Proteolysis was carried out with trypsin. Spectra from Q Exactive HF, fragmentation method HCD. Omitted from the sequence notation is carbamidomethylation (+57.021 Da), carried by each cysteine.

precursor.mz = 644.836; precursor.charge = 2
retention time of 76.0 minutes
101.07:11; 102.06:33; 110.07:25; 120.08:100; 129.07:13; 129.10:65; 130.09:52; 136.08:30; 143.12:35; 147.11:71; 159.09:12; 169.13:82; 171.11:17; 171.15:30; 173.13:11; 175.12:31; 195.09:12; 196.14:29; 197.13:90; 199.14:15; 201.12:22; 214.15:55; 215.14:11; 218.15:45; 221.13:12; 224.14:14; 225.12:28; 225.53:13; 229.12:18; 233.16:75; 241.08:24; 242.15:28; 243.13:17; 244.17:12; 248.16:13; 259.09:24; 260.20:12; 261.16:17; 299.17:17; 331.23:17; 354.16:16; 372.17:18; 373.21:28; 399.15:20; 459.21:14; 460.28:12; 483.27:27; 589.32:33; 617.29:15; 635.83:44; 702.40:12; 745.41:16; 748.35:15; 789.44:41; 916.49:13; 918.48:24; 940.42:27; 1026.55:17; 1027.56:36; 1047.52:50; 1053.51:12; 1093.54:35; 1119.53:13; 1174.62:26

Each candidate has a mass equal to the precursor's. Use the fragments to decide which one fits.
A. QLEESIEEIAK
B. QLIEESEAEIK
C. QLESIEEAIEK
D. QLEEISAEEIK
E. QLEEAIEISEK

A
Number of matched b and y ions: 10 for A, 6 for B, 6 for C, 7 for D and 5 for E.

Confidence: 99%
Fragment ions: 101.07 a1, 102.06 Imm-E, 129.10 y1-H2O, 130.09 y1-NH3, 147.11 y1, 201.12 y2-NH3, 214.15 a2, 218.15 y2, 224.14 b2-H2O, 225.12 b2-NH3, 242.15 b2, 331.23 y3, 354.16 b3-NH3, 372.17 LEE internal, 459.21 LEES internal, 460.28 y4, 589.32 y5, 635.83 p-H2O++, 702.40 y6, 789.44 y7, 918.48 y8, 940.42 b8-H2O, 1047.52 y9, 1053.51 b9-H2O